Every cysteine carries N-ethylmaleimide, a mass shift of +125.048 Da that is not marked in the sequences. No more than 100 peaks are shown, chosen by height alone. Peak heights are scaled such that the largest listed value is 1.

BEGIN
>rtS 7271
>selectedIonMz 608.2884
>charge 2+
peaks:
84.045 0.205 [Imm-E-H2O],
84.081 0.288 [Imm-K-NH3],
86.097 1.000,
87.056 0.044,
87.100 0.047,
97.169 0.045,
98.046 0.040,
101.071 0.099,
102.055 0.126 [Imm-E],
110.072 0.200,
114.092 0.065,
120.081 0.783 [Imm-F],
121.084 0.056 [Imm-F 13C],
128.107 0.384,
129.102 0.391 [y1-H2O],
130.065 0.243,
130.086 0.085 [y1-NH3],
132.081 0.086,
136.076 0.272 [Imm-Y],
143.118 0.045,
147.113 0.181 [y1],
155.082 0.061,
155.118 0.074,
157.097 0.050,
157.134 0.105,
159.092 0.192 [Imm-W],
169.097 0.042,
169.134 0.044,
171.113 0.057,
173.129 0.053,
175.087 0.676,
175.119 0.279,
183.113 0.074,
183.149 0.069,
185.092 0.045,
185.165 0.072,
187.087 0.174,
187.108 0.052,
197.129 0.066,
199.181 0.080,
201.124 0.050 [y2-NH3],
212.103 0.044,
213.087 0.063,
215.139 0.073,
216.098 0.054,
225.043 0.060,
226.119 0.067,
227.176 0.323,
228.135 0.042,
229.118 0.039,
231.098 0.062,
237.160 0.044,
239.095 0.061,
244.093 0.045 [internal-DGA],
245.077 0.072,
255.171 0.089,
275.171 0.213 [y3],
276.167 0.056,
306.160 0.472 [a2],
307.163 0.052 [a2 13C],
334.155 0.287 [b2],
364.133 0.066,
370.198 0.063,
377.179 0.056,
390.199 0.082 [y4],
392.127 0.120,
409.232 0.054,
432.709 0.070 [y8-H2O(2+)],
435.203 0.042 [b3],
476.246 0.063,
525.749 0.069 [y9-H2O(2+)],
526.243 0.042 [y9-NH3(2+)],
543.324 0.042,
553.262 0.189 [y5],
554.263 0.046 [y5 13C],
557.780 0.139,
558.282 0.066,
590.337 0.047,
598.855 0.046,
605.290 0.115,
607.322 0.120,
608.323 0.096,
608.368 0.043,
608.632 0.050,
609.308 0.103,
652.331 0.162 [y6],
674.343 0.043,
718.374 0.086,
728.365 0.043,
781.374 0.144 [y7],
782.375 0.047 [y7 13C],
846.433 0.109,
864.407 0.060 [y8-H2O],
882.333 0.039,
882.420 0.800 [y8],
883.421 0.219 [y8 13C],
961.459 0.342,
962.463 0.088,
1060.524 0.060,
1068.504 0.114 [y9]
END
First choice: FWTEVYDGAK (99%)
PTMs: none
Elemental formula: C58H78N12O17
Theoretical neutral mass: 1214.5608 Da
Precursor error: +1.2 ppm
Cleavages seen: 8 of 9
Protein match: LD38375p (Dmel\CG7728, Q9VVC9)
Organism: Drosophila melanogaster
Observed mass: 1214.562 Da
Stretches of unproven order: G8-A9

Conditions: Source organism: Drosophila melanogaster. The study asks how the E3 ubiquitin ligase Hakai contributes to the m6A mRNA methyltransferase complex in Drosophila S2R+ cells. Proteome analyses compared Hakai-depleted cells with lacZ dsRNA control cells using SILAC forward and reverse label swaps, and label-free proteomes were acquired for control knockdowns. Experimental condition: strain: S2R+; material: cells; genotype: control knockdown (lacZ dsRNA). Digestion protease: trypsin. How were the spectra acquired? On Q Exactive Plus, using HCD.